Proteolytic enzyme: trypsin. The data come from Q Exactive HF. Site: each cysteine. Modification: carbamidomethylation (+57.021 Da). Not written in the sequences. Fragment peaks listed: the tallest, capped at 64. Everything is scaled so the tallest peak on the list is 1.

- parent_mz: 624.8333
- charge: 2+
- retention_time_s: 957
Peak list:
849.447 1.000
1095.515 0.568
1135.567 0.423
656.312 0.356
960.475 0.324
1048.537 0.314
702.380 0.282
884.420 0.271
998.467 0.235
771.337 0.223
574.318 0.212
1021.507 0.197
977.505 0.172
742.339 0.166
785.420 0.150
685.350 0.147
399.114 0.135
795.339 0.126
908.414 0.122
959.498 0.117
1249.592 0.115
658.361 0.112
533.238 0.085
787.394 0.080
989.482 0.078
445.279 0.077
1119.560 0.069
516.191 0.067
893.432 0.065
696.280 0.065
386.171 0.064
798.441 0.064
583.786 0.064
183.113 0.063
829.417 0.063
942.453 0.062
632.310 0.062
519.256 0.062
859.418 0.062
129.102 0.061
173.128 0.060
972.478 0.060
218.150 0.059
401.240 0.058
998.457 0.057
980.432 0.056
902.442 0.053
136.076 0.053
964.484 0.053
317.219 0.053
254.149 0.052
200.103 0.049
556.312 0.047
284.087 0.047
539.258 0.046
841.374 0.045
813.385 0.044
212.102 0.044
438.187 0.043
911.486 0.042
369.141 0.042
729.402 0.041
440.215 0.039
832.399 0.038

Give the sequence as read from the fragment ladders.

In neutral form, the 2+ precursor at m/z 624.8333 has a mass of 1247.652 Da.

The y series goes from the C-terminus, and its starting value is water plus a proton (19.018):
y2 218.150: +199.132 = perhaps A + K (order unknown)
y3 317.219: +99.069 = V
y4 445.279: +128.060 = Q
y5 574.318: +129.039 = E
y6 702.380: +128.062 = Q
y7 849.447: +147.067 = F
y8 977.505: +128.058 = Q
y9 1048.537: +71.032 = A
y10 1135.567: +87.030 = S
Spacing between the final y ion and MH+: 113.09 = L/I

Together the steps give LSAQFQEQV<gap 199.132>, with each open stretch written as its mass. Mass does not tell L from I, so L stands for either.

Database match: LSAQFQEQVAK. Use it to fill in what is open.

AK weighs 199.132, for the gap of 199.132.
Peptide mass: 1247.651 Da (calculated).

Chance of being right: 99%
Identified fragments:
218.150: y2
317.219: y3
445.279: y4
574.318: y5
702.380: y6
849.447: y7
977.505: y8
1048.537: y9
1135.567: y10
129.102: y1-H2O
556.312: y5-H2O
685.350: y6-NH3
959.498: y8-H2O
960.475: y8-NH3
183.113: b2-H2O
254.149: b3-H2O
173.128: a2
200.103: internal AQ
533.238: internal QFQE